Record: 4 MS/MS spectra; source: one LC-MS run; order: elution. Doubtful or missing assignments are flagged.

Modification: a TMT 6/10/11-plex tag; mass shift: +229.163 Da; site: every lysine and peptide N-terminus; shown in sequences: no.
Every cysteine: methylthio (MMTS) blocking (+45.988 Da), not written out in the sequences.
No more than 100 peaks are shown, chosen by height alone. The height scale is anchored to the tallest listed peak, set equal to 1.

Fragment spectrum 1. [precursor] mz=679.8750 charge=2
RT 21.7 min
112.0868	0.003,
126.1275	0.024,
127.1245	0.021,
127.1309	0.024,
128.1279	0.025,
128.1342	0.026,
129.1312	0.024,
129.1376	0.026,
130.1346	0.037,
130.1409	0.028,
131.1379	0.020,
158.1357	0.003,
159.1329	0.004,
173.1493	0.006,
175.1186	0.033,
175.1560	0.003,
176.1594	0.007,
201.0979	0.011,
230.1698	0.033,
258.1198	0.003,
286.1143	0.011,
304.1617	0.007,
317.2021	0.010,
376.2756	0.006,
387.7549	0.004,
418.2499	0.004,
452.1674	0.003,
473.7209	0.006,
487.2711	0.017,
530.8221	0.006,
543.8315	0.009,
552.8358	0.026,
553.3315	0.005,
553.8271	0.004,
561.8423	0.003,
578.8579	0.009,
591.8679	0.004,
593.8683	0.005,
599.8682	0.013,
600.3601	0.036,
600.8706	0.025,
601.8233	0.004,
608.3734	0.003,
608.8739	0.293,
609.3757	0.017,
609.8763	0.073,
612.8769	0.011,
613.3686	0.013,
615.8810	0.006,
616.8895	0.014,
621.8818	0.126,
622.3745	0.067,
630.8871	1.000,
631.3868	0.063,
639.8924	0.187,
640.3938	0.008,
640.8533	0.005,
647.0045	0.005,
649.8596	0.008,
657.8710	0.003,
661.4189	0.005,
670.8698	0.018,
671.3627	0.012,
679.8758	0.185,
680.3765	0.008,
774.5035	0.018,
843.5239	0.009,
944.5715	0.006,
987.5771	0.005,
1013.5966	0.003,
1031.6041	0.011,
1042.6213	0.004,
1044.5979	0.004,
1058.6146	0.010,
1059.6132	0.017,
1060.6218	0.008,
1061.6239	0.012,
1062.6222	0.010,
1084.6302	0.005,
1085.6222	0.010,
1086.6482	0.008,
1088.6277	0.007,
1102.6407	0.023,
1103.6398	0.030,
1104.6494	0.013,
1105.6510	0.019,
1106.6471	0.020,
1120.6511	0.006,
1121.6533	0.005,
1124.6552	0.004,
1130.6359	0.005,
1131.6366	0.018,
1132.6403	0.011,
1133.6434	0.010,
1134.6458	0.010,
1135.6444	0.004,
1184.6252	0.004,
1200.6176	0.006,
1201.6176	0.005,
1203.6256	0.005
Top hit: STS(+79.97)LKER (possible, 55%); or ST(+79.97)SLKER (possible, 40%); or S(+79.97)TSLKER (unlikely, 5%)
The doubt is over which residue is modified.
From protein: Phosphofurin acidic cluster sorting protein 2 (Pacs2, Q3V3Q7)
Precursor neutral mass: 1357.735 Da
Matched peaks (first sequence):
| m/z | ion |
|---|---|
| 112.0868 | immonium R-NH3 |
| 126.1275 | reporter |
| 127.1245 | reporter |
| 127.1309 | reporter |
| 128.1279 | reporter |
| 128.1342 | reporter |
| 129.1312 | reporter |
| 129.1376 | reporter |
| 130.1346 | reporter |
| 130.1409 | reporter |
| 131.1379 | reporter |
| 175.1186 | y1 |
| 230.1698 | cleaved tag |
| 304.1617 | y2 |
| 317.2021 | b1 |
| 387.7549 | y4++ |
| 418.2499 | b2 |
| 487.2711 | b3-H3PO4 |
| 543.8315 | b6-H3PO4++ |
| 600.3601 | b4-H3PO4 |
| 630.8871 | prec-H3PO4++ |
| 631.3868 | prec-H3PO4++ 13C |
| 661.4189 | y3 |
| 670.8698 | prec-H2O++ |
| 671.3627 | prec-NH3++ |
| 679.8758 | prec++ |
| 680.3765 | prec++ 13C |
| 774.5035 | y4 |
| 843.5239 | y5-H3PO4 |
| 944.5715 | y6-H3PO4 |
| 1086.6482 | b6-H3PO4 |
| 1184.6252 | b6 |

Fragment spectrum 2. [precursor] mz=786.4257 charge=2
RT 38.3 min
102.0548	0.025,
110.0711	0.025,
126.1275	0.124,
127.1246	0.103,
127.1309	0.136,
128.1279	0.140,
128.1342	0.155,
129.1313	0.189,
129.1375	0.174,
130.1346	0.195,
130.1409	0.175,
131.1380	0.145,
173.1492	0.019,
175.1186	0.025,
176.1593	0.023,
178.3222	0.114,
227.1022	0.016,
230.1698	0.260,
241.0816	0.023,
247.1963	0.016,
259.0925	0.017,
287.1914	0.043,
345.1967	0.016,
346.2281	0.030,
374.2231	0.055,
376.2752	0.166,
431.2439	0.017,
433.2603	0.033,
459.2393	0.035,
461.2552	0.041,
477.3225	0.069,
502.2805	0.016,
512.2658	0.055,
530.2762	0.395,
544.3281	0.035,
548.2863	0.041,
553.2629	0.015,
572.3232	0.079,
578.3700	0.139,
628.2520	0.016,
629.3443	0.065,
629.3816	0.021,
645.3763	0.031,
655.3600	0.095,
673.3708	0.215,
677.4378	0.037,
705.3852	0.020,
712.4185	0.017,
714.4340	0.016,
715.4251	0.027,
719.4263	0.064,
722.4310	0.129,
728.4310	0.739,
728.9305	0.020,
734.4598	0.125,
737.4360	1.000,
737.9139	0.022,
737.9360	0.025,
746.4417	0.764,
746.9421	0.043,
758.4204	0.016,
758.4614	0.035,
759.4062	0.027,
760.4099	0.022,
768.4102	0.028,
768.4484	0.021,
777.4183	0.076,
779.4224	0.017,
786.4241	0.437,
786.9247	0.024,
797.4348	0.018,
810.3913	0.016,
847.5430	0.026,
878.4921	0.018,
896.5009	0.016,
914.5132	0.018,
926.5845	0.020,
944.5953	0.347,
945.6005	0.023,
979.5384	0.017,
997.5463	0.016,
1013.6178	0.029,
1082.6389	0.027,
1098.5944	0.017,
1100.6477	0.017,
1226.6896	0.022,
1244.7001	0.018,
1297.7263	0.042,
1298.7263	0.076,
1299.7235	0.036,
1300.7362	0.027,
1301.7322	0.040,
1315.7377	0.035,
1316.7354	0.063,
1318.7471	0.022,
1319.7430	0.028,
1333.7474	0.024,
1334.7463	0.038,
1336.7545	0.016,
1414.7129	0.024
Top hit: GSSS(+79.97)PLGVTTK (confident, 99%)
Share of listed intensity explained: 58%
From protein: Zinc finger protein 516 (Znf516, Q7TSH3)
Precursor neutral mass: 1570.837 Da
Matched peaks:
| m/z | ion |
|---|---|
| 126.1275 | reporter |
| 127.1246 | reporter |
| 127.1309 | reporter |
| 128.1279 | reporter |
| 128.1342 | reporter |
| 129.1313 | reporter |
| 129.1375 | reporter |
| 130.1346 | reporter |
| 130.1409 | reporter |
| 131.1380 | reporter |
| 230.1698 | cleaved tag |
| 287.1914 | b1 |
| 346.2281 | a2 |
| 374.2231 | b2 |
| 376.2752 | y1 |
| 433.2603 | a3 |
| 461.2552 | b3 |
| 477.3225 | y2 |
| 530.2762 | b4-H3PO4 |
| 578.3700 | y3 |
| 628.2520 | b4 |
| 677.4378 | y4 |
| 734.4598 | y5 |
| 737.4360 | prec-H3PO4++ |
| 737.9360 | prec-H3PO4++ 13C |
| 777.4183 | prec-H2O++ |
| 786.4241 | prec++ |
| 786.9247 | prec++ 13C |
| 797.4348 | b7-H3PO4 |
| 847.5430 | y6 |
| 896.5009 | b8-H3PO4 |
| 926.5845 | y7-H2O |
| 944.5953 | y7 |
| 945.6005 | y7 13C |
| 997.5463 | b9-H3PO4 |
| 1013.6178 | y8-H3PO4 |
| 1098.5944 | b10-H3PO4 |
| 1100.6477 | y9-H3PO4 |

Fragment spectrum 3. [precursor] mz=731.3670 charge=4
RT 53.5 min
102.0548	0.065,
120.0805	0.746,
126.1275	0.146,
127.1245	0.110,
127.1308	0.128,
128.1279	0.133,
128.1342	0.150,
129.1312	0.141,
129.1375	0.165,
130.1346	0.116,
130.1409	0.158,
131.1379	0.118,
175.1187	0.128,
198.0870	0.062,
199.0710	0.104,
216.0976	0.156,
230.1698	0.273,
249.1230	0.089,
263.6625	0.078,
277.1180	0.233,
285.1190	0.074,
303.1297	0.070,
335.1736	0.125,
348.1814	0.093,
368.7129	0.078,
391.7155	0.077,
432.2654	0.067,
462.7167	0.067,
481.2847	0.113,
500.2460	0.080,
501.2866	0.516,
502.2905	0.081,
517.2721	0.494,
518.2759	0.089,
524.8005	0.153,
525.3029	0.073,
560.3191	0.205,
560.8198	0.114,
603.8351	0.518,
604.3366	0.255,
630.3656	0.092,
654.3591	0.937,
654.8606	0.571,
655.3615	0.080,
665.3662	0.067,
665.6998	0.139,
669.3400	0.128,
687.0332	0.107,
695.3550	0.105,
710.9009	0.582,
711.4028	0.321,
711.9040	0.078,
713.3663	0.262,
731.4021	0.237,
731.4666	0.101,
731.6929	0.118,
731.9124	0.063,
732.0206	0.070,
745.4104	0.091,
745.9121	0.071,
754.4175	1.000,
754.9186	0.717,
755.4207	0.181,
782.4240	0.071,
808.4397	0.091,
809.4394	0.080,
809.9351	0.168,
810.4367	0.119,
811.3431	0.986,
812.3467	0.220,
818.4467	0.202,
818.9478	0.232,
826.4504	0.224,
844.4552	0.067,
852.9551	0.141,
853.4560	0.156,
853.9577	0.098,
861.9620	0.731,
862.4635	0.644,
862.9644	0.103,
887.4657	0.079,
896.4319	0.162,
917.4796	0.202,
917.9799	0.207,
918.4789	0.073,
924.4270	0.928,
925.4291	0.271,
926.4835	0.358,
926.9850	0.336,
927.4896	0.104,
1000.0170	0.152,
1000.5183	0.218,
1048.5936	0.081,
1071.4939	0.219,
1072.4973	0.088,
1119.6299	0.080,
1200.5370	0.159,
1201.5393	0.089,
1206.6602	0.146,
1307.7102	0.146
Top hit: TTS(+79.97)PDLFESQSLTSASSKPSSAR (probable, 95%)
Share of listed intensity explained: 89%
From protein: Epsin-2 (Epn2, Q8CHU3)
Precursor neutral mass: 2921.439 Da
Matched peaks:
| m/z | ion |
|---|---|
| 102.0548 | immonium E |
| 120.0805 | immonium F |
| 126.1275 | reporter |
| 127.1245 | reporter |
| 127.1308 | reporter |
| 128.1279 | reporter |
| 128.1342 | reporter |
| 129.1312 | reporter |
| 129.1375 | reporter |
| 130.1346 | reporter |
| 130.1409 | reporter |
| 131.1379 | reporter |
| 175.1187 | y1 |
| 198.0870 | int(SQ-H2O) |
| 216.0976 | int(SQ) |
| 230.1698 | cleaved tag |
| 249.1230 | int(FE-CO) |
| 277.1180 | int(FE) |
| 285.1190 | int(SQS-H2O) |
| 303.1297 | int(SQS) |
| 432.2654 | b2 |
| 481.2847 | y7++ |
| 500.2460 | y5-NH3 |
| 501.2866 | b3-H3PO4 |
| 502.2905 | b3-H3PO4 13C |
| 517.2721 | y5 |
| 518.2759 | y5 13C |
| 524.8005 | y8++ |
| 525.3029 | y8++ 13C |
| 560.3191 | y9++ |
| 560.8198 | y9++ 13C |
| 603.8351 | y10++ |
| 604.3366 | y10++ 13C |
| 654.3591 | y11++ |
| 654.8606 | y11++ 13C |
| 655.3615 | y11++ 13C2 |
| 710.9009 | y12++ |
| 711.4028 | y12++ 13C |
| 711.9040 | y12++ 13C2 |
| 713.3663 | b5-H3PO4 |
| 745.4104 | y13-H2O++ |
| 745.9121 | y13-H2O++ 13C |
| 754.4175 | y13++ |
| 754.9186 | y13++ 13C |
| 755.4207 | y13++ 13C2 |
| 809.9351 | y14-NH3++ |
| 810.4367 | y14-NH3++ 13C |
| 811.3431 | b5 |
| 812.3467 | b5 13C |
| 818.4467 | y14++ |
| 818.9478 | y14++ 13C |
| 826.4504 | b6-H3PO4 |
| 852.9551 | y15-H2O++ |
| 853.4560 | y15-H2O++ 13C |
| 853.9577 | y15-H2O++ 13C2 |
| 861.9620 | y15++ |
| 862.4635 | y15++ 13C |
| 862.9644 | y15++ 13C2 |
| 896.4319 | a6 |
| 917.4796 | y16-H2O++ |
| 917.9799 | y16-H2O++ 13C |
| 918.4789 | y16-H2O++ 13C2 |
| 924.4270 | b6 |
| 925.4291 | b6 13C |
| 926.4835 | y16++ |
| 926.9850 | y16++ 13C |
| 927.4896 | y16++ 13C2 |
| 1000.0170 | y17++ |
| 1000.5183 | y17++ 13C |
| 1048.5936 | y8 |
| 1071.4939 | b7 |
| 1072.4973 | b7 13C |
| 1119.6299 | y9 |
| 1200.5370 | b8 |
| 1201.5393 | b8 13C |
| 1206.6602 | y10 |
| 1307.7102 | y11 |

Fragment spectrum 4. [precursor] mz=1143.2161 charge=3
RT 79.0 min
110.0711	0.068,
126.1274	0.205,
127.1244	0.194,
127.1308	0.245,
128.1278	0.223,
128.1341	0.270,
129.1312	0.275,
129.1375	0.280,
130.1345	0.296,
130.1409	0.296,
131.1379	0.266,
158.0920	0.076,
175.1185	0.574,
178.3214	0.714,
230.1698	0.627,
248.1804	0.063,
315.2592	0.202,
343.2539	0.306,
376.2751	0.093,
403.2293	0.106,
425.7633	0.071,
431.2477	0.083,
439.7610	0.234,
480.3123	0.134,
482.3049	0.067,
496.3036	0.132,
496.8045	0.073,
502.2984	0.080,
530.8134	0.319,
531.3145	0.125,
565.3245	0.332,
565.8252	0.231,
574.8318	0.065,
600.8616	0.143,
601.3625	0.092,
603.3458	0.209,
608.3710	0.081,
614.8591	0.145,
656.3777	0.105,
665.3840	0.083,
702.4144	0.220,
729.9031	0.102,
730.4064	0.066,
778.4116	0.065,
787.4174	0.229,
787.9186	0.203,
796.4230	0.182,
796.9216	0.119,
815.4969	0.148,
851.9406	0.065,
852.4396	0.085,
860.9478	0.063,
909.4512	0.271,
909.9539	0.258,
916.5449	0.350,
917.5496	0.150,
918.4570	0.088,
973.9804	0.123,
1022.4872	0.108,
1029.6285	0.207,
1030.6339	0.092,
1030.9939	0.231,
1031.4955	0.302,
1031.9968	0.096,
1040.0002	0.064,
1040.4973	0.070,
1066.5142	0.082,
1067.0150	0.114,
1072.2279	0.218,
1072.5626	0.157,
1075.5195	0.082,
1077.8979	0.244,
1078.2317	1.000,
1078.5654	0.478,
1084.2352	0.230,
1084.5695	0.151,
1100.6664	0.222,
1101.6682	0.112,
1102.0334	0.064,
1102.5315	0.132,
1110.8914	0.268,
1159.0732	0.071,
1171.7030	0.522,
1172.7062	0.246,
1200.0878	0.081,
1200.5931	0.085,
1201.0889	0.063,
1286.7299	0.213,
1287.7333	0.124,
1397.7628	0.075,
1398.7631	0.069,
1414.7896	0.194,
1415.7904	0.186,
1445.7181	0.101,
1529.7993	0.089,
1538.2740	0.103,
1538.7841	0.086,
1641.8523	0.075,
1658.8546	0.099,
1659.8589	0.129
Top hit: IHQNRLS(+79.97)S(+79.97)VTEDEDQDAALTIVTVLDR (probable, 90%); or IHQNRLS(+79.97)SVT(+79.97)EDEDQDAALTIVTVLDR (unlikely, 5%)
The doubt is over which residue is modified.
Share of listed intensity explained: 51%
From protein: Caveolae-associated protein 4 (Cavin4, A2AMM0)
Precursor neutral mass: 3426.626 Da
Matched peaks (first sequence):
| m/z | ion |
|---|---|
| 110.0711 | immonium H |
| 126.1274 | reporter |
| 127.1244 | reporter |
| 127.1308 | reporter |
| 128.1278 | reporter |
| 128.1341 | reporter |
| 129.1312 | reporter |
| 129.1375 | reporter |
| 130.1345 | reporter |
| 130.1409 | reporter |
| 131.1379 | reporter |
| 158.0920 | y1-NH3 |
| 175.1185 | y1 |
| 230.1698 | cleaved tag |
| 315.2592 | a1 |
| 343.2539 | b1 |
| 403.2293 | y3 |
| 431.2477 | b5-NH3++ |
| 439.7610 | b5++ |
| 480.3123 | b2 |
| 496.3036 | b6++ |
| 496.8045 | b6++ 13C |
| 502.2984 | y4 |
| 530.8134 | b7-H3PO4++ |
| 531.3145 | b7-H3PO4++ 13C |
| 603.3458 | y5 |
| 608.3710 | b3 |
| 702.4144 | y6 |
| 815.4969 | y7 |
| 916.5449 | y8 |
| 917.5496 | y8 13C |
| 1029.6285 | y9 |
| 1030.6339 | y9 13C |
| 1100.6664 | y10 |
| 1101.6682 | y10 13C |
| 1171.7030 | y11 |
| 1172.7062 | y11 13C |
| 1286.7299 | y12 |
| 1287.7333 | y12 13C |
| 1397.7628 | y13-NH3 |
| 1398.7631 | y13-NH3 13C |
| 1414.7896 | y13 |
| 1415.7904 | y13 13C |
| 1658.8546 | y15 |
| 1659.8589 | y15 13C |

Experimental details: Origin (species): Mus musculus. Experimental condition: strain: C57BL/6J; material: quadriceps muscle; extract: TiO2 phosphopeptide enrichment (acetyl-lysine flow-through); sex: female; mixed groups: young, aged, aged + Corylin, pooled reference. Protein cleavage by trypsin. The mass spectrometer used for acquisition was Orbitrap Fusion Lumos.